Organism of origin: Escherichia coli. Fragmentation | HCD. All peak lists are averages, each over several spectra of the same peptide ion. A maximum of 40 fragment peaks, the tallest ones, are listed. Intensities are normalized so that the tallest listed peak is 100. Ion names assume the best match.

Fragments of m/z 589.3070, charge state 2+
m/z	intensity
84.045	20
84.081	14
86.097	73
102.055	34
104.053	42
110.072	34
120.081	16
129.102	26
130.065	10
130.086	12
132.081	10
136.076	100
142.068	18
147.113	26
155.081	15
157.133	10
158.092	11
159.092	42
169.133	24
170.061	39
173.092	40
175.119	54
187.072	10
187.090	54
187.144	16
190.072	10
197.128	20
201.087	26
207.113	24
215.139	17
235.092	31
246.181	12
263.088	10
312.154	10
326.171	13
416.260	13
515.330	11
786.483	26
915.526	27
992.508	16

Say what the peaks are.
175.119 [y1], 416.260 [y3], 515.330 [y4], 786.483 [y7], 915.526 [y8], 263.088 [b2], 158.092 [y1-NH3], 235.092 [a2], 84.045 [imm E-H2O], 86.097 [imm L/I], 102.055 [imm E], 104.053 [imm M]

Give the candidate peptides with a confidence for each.
1. MMEGTLVQIR - very strong

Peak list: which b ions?
b2.

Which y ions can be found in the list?
y1, y3, y4, y7 and y8.